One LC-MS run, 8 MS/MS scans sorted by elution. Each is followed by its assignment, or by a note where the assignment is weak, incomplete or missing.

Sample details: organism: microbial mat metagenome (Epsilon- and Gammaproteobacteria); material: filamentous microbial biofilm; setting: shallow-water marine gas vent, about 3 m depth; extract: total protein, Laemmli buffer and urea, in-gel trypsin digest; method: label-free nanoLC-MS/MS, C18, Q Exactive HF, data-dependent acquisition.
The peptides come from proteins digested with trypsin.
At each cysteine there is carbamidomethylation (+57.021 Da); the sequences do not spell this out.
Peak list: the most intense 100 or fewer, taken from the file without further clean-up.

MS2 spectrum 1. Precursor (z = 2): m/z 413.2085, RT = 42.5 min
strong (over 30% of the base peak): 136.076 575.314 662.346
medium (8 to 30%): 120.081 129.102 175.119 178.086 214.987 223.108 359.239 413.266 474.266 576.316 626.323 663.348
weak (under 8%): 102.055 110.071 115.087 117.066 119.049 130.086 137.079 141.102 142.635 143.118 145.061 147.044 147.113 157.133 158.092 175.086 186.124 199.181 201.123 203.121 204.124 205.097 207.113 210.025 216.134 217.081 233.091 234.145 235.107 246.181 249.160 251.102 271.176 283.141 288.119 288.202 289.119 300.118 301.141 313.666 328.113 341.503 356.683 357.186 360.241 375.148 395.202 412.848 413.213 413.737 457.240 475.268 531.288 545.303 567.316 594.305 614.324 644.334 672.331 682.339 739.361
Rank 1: YSTDALR
Conf.: 0.95
Competing matches: none
Calculated mass: 824.4028 Da
Intensity explained: 62%
Stretches of unproven order: none
Marked peaks: y1 175.119 | y2 288.202 | y3 359.239 | y4 474.266 | y5 575.314 | y6 662.346 | b2 251.102 | y1-NH3 158.092 | y2-NH3 271.176 | y4-NH3 457.240 | y6-H2O 644.334 | b2-H2O 233.091 | a2 223.108 | TD internal 217.081 | TDA internal 288.119 | STDA internal 375.148 | Imm-Y 136.076 | Imm-Y isotope 137.079 | y3 isotope 360.241 | y4 isotope 475.268 | y5 isotope 576.316 | y6 isotope 663.348

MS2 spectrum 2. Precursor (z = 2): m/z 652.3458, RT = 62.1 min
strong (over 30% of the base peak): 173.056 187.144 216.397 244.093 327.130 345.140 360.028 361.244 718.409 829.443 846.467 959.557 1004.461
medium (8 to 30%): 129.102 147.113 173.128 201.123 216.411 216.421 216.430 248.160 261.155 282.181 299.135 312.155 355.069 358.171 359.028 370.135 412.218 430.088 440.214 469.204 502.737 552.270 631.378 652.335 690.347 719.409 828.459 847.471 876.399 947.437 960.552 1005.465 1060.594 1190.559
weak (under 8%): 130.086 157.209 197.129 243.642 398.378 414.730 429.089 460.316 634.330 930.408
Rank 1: ENTREVDVLTK
Conf.: 0.65
Competing matches: anything else (0.35)
Marked peaks: y1 147.113 | y2 248.160 | y3 361.244 | y4 460.316 | y8 959.557 | y9 1060.594 | b2 244.093 | b3 345.140 | y1-H2O 129.102 | y1-NH3 130.086 | b3-H2O 327.130 | y8 isotope 960.552

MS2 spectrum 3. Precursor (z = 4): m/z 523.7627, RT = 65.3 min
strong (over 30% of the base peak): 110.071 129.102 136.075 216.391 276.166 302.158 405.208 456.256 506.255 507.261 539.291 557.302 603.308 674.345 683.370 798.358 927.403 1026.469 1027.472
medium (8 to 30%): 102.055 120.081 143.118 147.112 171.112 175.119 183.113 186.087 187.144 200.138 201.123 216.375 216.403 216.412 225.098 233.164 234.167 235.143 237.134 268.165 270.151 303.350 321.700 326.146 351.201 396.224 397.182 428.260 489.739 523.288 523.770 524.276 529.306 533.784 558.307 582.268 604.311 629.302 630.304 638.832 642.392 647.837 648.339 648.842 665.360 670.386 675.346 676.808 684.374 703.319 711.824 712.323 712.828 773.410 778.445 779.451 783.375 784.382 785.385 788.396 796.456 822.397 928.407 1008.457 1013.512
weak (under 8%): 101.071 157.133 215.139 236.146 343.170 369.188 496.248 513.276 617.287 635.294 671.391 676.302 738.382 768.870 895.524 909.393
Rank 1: ERGITIATSHVEYETETR
Conf.: 0.99
Competing matches: none
Calculated mass: 2091.0233 Da
Intensity explained: 55%
Stretches of unproven order: E1-G3, T8-S9
Marked peaks: y1 175.119 | y2 276.166 | y3 405.208 | y4 506.255 | y5 635.294 | y6 798.358 | y7 927.403 | y8 1026.469 | y9++ 582.268 | y11++ 676.302 | y12++ 711.824 | b3 343.170 | b4 456.256 | b5 557.302 | b6 670.386 | b10++ 533.784 | b12++ 647.837 | y5-H2O 617.287 | y7-H2O 909.393 | y8-H2O 1008.457 | y12-NH3++ 703.319 | b3-NH3 326.146 | b5-H2O 539.291 | b5-H2O++ 270.151 | b12-H2O++ 638.832 | b14-NH3++ 785.385 | a1 102.055 | a4 428.260 | a5 529.306 | a6 642.392 | GI-CO internal 143.118 | GI internal 171.112 | IT-CO internal 187.144 | IT internal 215.139 | SH internal 225.098 | HV internal 237.134 | ATSH internal 397.182 | Imm-H 110.071 | Imm-Y 136.075 | b5 isotope 558.307 | b12++ isotope 648.339 | b12++ 2nd isotope 648.842 | b6 isotope 671.391 | y11++ isotope 676.808 | y12++ isotope 712.323 | y12++ 2nd isotope 712.828 | y7 isotope 928.407 | y8 isotope 1027.472
Probably mixed in: EKPSVAAIVAPTSGNK, 3+, precursor 523.63. Ions: y1 147.112 | y6 603.308 | y7 674.345 | b7 683.370 | y8 773.410 | b8 796.456 | b9 895.524

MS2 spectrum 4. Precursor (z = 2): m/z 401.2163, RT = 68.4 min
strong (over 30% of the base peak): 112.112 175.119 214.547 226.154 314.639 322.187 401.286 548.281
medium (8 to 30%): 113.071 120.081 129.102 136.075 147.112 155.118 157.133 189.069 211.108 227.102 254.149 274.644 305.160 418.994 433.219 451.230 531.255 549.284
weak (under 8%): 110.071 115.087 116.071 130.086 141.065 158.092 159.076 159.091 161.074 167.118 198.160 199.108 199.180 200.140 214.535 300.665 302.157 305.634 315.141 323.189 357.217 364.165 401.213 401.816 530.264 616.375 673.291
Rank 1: GVPPEFR
Conf.: 0.45
Competing matches: anything else (0.55)
Marked peaks: y1 175.119 | y2 322.187 | y3 451.230 | y4 548.281 | y4++ 274.644 | b3 254.149 | y1-NH3 158.092 | y2-NH3 305.160 | y3-H2O 433.219 | y4-NH3 531.255 | a2 129.102 | a3 226.154 | parent++ 401.213 | PE-CO internal 199.108 | PE internal 227.102 | Imm-F 120.081 | y2 isotope 323.189 | y4 isotope 549.284

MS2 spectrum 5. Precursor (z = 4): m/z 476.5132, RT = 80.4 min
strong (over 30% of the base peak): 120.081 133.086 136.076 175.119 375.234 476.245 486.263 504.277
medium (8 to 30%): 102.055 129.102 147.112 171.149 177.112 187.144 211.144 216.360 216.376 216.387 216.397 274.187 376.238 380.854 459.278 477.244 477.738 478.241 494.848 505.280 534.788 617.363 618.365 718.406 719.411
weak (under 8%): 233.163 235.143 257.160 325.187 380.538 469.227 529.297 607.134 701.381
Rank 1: QKM(ox)DKPLNITTIETVR
Conf.: 0.90
Competing matches: none
Calculated mass: 1902.0244 Da
Intensity explained: 47%
Stretches of unproven order: Q1-K2, M3-T10
Marked peaks: y1 175.119 | y2 274.187 | y3 375.234 | y4 504.277 | y5 617.363 | y6 718.406 | b2 257.160 | y4-H2O 486.263 | y6-NH3 701.381 | b2-H2O++ 120.081 | PL internal 211.144 | PLN internal 325.187 | Imm-E 102.055 | y3 isotope 376.238 | y4 isotope 505.280 | y5 isotope 618.365 | y6 isotope 719.411

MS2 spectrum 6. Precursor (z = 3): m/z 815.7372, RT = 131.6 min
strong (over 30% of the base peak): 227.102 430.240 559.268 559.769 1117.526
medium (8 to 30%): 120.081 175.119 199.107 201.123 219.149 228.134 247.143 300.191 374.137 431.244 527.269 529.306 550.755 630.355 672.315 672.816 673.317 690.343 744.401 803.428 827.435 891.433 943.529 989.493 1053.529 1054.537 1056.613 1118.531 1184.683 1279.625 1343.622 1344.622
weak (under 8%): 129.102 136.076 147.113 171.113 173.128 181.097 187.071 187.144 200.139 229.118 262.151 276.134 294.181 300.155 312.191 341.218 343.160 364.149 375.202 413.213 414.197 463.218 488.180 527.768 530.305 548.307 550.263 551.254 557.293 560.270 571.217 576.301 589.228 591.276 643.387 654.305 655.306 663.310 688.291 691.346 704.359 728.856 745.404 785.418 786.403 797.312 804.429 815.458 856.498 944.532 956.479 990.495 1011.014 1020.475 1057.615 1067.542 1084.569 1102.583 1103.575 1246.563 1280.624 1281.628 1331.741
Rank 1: no confident match
Part of the spectrum fits: TVVFQLSNVNAAVIR, 2+, precursor 815.97. Ions: y1 175.119 | b2 201.123 | b3 300.191 | y6 643.387 | y8 856.498 | y9 943.529 | y10 1056.613 | b10 1102.583 | y12 1331.741

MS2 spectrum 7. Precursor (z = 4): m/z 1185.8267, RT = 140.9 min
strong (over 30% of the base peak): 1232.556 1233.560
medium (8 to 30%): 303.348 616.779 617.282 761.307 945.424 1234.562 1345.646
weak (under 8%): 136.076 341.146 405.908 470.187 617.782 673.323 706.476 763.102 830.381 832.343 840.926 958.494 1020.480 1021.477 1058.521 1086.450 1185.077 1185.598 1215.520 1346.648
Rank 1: unassigned

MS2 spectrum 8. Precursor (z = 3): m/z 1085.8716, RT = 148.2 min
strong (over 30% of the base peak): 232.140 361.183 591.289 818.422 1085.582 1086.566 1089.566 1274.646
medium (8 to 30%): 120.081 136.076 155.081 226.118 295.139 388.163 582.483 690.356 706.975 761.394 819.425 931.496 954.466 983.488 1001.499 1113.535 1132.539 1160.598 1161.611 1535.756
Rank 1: MGAQLAAGTTVMPGASYINFNAGTLGAVMVEGR
Conf.: 0.90
Competing matches: none
Calculated mass: 3254.5886 Da
Intensity explained: 72%
Stretches of unproven order: M1-Q4, L5-V11, P13-I18, N19-F20, G23-T24, M29-V30, G32-R33
Marked peaks: y2 232.140 | y3 361.183 | y5 591.289 | y6 690.356 | y7 761.394 | y8 818.422 | y9 931.496 | y11 1089.566 | y12 1160.598 | y13 1274.646 | y15 1535.756 | b4 388.163 | b11 1001.499 | b12 1132.539 | b11-H2O 983.488 | PG internal 155.081 | PGA internal 226.118 | Imm-F 120.081 | Imm-Y 136.076 | y8 isotope 819.425 | y12 isotope 1161.611